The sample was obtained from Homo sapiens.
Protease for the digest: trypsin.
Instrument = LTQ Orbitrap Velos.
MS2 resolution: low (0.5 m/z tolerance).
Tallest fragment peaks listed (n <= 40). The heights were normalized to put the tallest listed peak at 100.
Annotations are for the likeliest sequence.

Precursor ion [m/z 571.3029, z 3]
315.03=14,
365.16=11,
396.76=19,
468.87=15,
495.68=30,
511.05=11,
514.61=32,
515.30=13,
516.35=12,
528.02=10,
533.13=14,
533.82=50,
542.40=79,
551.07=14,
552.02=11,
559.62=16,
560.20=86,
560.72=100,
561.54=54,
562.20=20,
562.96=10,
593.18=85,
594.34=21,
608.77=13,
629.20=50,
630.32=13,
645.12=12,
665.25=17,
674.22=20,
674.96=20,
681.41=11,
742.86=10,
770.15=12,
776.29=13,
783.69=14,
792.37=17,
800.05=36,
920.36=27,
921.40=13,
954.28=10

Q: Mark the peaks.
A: 560.72 (y10 2+) | 593.18 (b6) | 542.40 (b11 2+) | 629.20 (y5) | 800.05 (y15 2+) | 514.61 (y14 3+) | 920.36 (y8) | 594.34 (b6 13C) | 674.22 (y12 2+) | 396.76 (b8 2+) | 792.37 (b8) | 468.87 (b10 2+) | 315.03 (y5 2+) | 776.29 (y6) | 921.40 (y8 13C) | 630.32 (y5 13C) | 365.16 (b4) | 742.86 (y13 2+)

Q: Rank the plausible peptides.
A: LGGHLDAKGSFPWQAK
Assignment confidence: secure, 99%

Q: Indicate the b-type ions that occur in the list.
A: b4, b6, b8, b10 and b11.

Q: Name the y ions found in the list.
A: y5, y6, y8, y10, y12, y13, y14 and y15.